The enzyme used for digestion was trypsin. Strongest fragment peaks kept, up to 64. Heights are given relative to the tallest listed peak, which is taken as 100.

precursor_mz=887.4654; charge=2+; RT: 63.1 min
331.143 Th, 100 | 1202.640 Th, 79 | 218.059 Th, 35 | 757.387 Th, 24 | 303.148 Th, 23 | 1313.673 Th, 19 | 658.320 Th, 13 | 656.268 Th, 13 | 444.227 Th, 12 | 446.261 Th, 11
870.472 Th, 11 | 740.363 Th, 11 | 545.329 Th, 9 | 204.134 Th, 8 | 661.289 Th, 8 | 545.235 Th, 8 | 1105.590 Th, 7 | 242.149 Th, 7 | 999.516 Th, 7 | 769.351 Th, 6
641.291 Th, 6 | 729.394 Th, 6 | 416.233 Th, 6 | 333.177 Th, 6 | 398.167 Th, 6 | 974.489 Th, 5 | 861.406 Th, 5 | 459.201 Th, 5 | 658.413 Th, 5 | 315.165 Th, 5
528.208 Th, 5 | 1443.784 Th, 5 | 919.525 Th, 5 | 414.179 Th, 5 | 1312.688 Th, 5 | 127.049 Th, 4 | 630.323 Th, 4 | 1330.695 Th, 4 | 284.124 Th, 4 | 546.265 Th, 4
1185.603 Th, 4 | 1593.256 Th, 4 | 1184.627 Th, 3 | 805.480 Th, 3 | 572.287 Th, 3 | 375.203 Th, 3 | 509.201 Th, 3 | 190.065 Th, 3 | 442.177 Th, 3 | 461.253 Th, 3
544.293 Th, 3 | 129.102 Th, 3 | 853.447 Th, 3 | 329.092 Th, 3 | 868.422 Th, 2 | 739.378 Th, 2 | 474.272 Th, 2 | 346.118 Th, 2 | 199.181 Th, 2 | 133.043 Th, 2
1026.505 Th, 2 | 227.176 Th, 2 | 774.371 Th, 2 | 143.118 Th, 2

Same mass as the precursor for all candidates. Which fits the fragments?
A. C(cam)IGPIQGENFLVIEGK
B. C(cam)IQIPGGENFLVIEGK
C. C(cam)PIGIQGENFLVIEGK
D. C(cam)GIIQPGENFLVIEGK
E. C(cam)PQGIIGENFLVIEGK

Option D: C(cam)GIIQPGENFLVIEGK. The b and y ion matches total 10 for A, 9 for B, 8 for C, 15 for D and 8 for E.

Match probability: 0.99
Matched peaks: 331.143 b3; 1202.640 y11; 218.059 b2; 303.148 a3; 1313.673 y12-NH3; 658.320 int PGENFL; 444.227 b4; 446.261 y4; 545.329 y5; 204.134 y2; 545.235 int PGENF; 1105.590 y10; 242.149 int IQ; 416.233 a4; 333.177 y3; 398.167 int PGEN; 658.413 y6; 315.165 y3-H2O; 1443.784 y13; 919.525 y8; 1312.688 y12-H2O; 1330.695 y12; 284.124 int PGE; 1184.627 y11-H2O; 805.480 y7; 572.287 b5; 375.203 int NFL; 190.065 a2; 544.293 y10-H2O^2+; 129.102 y1-H2O; 474.272 int NFLV; 199.181 int II-CO; 133.043 a1; 227.176 int II